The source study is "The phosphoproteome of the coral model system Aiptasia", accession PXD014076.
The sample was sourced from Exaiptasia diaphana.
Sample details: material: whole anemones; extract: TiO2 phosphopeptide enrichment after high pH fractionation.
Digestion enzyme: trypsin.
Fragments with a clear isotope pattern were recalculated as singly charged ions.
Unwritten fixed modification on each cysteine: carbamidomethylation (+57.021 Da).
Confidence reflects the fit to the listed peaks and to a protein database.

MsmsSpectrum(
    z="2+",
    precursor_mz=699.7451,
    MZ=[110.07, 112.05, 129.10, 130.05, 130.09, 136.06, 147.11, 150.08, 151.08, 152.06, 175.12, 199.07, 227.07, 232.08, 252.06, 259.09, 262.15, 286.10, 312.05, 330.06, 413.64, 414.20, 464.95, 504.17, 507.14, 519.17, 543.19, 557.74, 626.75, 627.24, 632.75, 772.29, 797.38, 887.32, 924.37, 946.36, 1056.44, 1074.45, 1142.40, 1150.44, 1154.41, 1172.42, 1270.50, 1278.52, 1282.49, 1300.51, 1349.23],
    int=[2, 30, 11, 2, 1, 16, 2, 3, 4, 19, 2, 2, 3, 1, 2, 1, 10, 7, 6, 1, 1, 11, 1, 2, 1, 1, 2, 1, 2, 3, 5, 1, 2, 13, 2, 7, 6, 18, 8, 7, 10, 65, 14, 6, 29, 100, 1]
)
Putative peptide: no reliable match